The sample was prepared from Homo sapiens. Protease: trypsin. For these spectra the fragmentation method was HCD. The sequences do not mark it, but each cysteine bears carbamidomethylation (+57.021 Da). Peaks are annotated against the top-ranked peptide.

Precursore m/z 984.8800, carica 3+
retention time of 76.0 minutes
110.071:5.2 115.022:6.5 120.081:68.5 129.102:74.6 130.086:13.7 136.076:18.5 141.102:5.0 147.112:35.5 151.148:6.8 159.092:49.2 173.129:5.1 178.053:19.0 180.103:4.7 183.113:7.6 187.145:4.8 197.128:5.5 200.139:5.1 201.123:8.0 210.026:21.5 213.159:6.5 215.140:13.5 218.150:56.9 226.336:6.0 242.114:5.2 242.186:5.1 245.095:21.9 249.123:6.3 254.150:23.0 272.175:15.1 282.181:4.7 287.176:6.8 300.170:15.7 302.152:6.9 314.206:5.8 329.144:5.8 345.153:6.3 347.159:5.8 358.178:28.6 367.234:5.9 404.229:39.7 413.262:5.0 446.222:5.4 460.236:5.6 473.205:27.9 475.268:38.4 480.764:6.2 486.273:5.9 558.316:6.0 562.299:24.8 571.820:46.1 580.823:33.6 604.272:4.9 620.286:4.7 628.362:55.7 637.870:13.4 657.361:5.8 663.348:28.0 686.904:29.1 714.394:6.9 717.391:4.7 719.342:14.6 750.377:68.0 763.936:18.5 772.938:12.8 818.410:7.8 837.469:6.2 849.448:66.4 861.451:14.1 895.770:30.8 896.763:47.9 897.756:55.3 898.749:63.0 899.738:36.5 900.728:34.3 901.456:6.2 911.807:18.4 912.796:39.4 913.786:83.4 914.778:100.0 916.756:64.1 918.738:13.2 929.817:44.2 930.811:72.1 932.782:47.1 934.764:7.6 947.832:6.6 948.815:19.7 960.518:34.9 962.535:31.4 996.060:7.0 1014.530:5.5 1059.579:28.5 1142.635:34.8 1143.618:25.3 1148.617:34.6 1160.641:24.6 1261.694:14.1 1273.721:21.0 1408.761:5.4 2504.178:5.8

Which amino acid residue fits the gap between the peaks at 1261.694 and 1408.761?
For a gap of 147.067, the match is phenylalanine (F), with residue mass 147.068.

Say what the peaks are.
147.112 -> y1 | 218.150 -> y2 | 404.229 -> y3 | 475.268 -> y4 | 562.299 -> y5 | 663.348 -> y6 | 750.377 -> y7 | 849.448 -> y8 | 962.535 -> y9 | 1148.617 -> y10 | 1261.694 -> y11 | 1408.761 -> y12 | 242.186 -> b2 | 486.273 -> b4 | 714.394 -> b6 | 861.451 -> b7 | 960.518 -> b8 | 480.764 -> b8^2 | 1059.579 -> b9 | 1160.641 -> b10 | 580.823 -> b10^2 | 1273.721 -> b11 | 686.904 -> b12^2 | 772.938 -> b14^2 | 996.060 -> b17^2 | 129.102 -> y1-H2O | 130.086 -> y1-NH3 | 200.139 -> y2-H2O | 201.123 -> y2-NH3 | 1142.635 -> b10-H2O | 1143.618 -> b10-NH3 | 571.820 -> b10-H2O^2 | 628.362 -> b11-H2O^2 | 763.936 -> b14-H2O^2 | 837.469 -> b15-H2O^2 | 187.145 -> internal-TL-CO | 197.128 -> internal-TL-H2O | 213.159 -> internal-LV | 215.140 -> internal-TL | 245.095 -> internal-PM(+15.99) | 249.123 -> internal-TF | 272.175 -> internal-LW-CO | 300.170 -> internal-LW | 314.206 -> internal-VTL | 345.153 -> internal-SAW | 347.159 -> internal-STSA | 358.178 -> internal-LPM(+15.99) | 473.205 -> internal-PM(+15.99)ID | 719.342 -> internal-PM(+15.99)IDFV | 120.081 -> imm F | 159.092 -> imm W

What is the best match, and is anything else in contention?
KLPM(+15.99)IDFVVTLVATFLWLVSTSAWAK 99%